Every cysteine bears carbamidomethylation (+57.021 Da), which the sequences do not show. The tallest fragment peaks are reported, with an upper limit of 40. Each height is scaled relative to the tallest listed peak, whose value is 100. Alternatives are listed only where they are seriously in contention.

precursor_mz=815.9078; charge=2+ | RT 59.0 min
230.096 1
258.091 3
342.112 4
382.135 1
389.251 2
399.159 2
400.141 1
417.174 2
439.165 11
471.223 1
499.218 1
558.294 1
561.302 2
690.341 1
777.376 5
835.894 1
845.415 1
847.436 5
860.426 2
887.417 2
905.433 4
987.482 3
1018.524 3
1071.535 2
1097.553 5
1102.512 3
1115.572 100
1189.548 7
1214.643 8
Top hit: SNSGAVPLQSEGDTLR [firm, 99%]
Elemental formula: C66H111N21O27
Calculated mass: 1629.7958 Da
Precursor error: +3.2 ppm
Intensity explained: 75%
Bond coverage: 8 of 15
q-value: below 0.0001
From protein: Transcription factor/nuclear export subunit 2 (BN1205_018210, V4Z7M7)
Taxon: Toxoplasma gondii
Neutral mass: 1629.801 Da
What each peak is:
389.251,y3
399.159,b5-H2O
400.141,b5-NH3
417.174,b5
499.218,b6-NH3
558.294,y10++
561.302,y5
690.341,y6
777.376,y7
887.417,y8-H2O
905.433,y8
1018.524,y9
1097.553,y10-H2O
1115.572,y10
1214.643,y11

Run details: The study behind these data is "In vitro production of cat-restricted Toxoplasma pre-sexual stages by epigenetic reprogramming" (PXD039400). Species listed for the study: Homo sapiens and Toxoplasma gondii RH. Sample conditions: strain: RH AP2XII-1 mAID / AP2XI-2 mAID; material: infected human foreskin fibroblast cells; genotype: AP2XII-1 and AP2XI-2 conditional double knockdown (auxin-inducible degron); treatment: indole-3-acetic acid (AP2 depletion); time: 48 h; medium: DMEM with 10% fetal bovine serum. The sample was digested using trypsin. Acquired on Q Exactive HF.